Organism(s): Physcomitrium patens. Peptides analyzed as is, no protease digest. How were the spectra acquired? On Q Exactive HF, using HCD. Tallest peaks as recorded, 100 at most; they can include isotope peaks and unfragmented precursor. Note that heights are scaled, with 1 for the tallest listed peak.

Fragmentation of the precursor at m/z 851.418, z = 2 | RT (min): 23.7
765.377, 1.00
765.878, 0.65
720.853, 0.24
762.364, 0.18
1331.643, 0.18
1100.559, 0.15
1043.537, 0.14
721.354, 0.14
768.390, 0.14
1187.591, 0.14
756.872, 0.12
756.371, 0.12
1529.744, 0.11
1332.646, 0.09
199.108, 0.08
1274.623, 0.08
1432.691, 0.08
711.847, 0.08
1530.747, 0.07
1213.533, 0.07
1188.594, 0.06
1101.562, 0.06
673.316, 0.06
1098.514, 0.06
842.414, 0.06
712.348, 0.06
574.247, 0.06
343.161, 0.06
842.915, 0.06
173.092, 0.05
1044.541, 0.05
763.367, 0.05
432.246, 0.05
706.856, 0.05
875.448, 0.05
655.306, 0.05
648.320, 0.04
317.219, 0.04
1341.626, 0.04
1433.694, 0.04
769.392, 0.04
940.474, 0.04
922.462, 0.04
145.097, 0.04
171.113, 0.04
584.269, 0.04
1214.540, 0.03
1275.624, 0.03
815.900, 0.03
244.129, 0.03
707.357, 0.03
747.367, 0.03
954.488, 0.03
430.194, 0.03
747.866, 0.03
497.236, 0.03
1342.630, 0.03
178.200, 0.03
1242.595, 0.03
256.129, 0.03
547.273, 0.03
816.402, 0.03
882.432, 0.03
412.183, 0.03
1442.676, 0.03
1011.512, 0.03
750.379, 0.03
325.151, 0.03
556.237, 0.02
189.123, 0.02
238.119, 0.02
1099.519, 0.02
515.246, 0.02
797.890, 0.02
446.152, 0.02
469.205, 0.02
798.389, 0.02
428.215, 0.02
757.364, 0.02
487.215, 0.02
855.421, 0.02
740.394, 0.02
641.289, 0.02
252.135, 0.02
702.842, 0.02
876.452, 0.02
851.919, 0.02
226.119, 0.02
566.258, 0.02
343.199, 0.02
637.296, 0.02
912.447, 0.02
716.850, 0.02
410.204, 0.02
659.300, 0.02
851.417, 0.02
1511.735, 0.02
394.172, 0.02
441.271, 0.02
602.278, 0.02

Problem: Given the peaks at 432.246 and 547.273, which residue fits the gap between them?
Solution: Measured gap 115.027 versus residue mass 115.027: a match to aspartate (D).

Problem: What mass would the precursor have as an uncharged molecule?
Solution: 1700.821 Da. Working: subtract the proton mass 1.00728 from the m/z, then multiply by 2.

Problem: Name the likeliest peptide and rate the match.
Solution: ATPTGSSGPAINTDDKVA - 99%

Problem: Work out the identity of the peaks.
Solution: y2 (189.123), y3 (317.219), y4 (432.246), y5 (547.273), y6 (648.320), y7 (762.364), y8 (875.448), y10 (1043.537), y11 (1100.559), y12 (1187.591), y13 (1274.623), y14 (1331.643), y15 (1432.691), y15(2+) (716.850), y16 (1529.744), y16(2+) (765.377), y17(2+) (815.900), b2 (173.092), b5 (428.215), b6 (515.246), b7 (602.278), b8 (659.300), b11 (940.474), b16(2+) (757.364), y2-H2O (171.113), y16-H2O (1511.735), y16-H2O(2+) (756.371), b3-H2O (252.135), b5-H2O (410.204), b6-H2O (497.236), b7-H2O (584.269), b8-H2O (641.289), b11-H2O (922.462), b17-H2O(2+) (797.890), a2 (145.097), parent-H2O(2+) (842.414), parent(2+) (851.417), int. TP (199.108), int. GPA (226.119), int. PTG-H2O (238.119), int. DK (244.129), int. PTG (256.129), int. PTGS (343.161), int. DKV (343.199), int. PTGSS (430.194), int. NTDD (446.152), int. PTGSSG (487.215), y16-H2O(2+)+i (756.872), y7+i (763.367), y16(2+)+i (765.878), b17-H2O(2+)+i (798.389), y17(2+)+i (816.402), parent-H2O(2+)+i (842.915), parent(2+)+i (851.919), y8+i (876.452), y10+i (1044.541), y11+i (1101.562), y12+i (1188.594), y13+i (1275.624), y14+i (1332.646), y15+i (1433.694), y16+i (1530.747)

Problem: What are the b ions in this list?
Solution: b2, b5, b6, b7, b8, b11 and b16.

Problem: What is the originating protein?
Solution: CP12 domain-containing protein (LOC112295962, A9T5W2), residues 51 to 68.